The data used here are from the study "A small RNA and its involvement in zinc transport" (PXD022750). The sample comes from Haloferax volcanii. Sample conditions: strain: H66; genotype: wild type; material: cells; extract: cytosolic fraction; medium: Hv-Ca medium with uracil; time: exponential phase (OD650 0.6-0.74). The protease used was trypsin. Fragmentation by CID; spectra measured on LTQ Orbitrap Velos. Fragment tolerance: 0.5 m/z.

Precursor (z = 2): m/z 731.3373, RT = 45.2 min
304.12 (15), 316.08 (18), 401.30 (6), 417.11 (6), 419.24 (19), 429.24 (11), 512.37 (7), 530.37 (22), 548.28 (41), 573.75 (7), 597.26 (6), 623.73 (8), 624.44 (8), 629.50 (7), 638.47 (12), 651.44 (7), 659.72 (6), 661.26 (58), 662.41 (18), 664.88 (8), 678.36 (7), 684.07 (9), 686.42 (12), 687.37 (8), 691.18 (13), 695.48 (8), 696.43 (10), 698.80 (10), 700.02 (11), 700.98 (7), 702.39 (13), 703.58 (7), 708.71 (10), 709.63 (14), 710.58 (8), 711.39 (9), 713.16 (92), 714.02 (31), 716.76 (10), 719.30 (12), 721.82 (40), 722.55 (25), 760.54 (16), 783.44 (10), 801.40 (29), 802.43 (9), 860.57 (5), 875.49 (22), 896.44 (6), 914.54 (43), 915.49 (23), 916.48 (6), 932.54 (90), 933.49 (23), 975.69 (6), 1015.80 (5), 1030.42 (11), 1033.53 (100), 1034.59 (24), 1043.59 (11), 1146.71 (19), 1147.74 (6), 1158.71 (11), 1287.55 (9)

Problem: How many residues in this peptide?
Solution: 13 residues long.

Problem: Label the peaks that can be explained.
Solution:
- 304.12: y2 +ER
- 419.24: y3 +D
- 548.28: y4 +E
- 661.26: y5 +L
- 760.54: y6 +V
- 875.49: y7 +D
- 932.54: y8 +G
- 1033.53: y9 +T
- 1146.71: y10 +I
- 573.75: y10(2+)
- 638.47: y11(2+) +E
- 316.08: b3 +GEE
- 429.24: b4 +I
- 530.37: b5 +T
- 702.39: b7 +GD
- 801.40: b8 +V
- 914.54: b9 +L
- 1043.59: b10 +E
- 1158.71: b11 +D
- 1287.55: b12 +E
- 629.50: y11-H2O(2+)
- 512.37: b5-H2O
- 783.44: b8-H2O
- 896.44: b9-H2O
- 722.55: prec-H2O(2+)
- 662.41: y5 13C
- 703.58: b7 13C
- 802.43: b8 13C
- 933.49: y8 13C
- 1034.59: y9 13C
- 1147.74: y10 13C

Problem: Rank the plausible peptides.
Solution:
#1 GEEITGDVLEDER (confidence 99%)

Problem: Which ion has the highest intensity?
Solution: The signal at m/z 1033.53 corresponds to y9, namely the last 9 residues (TGDVLEDER), charge 1+.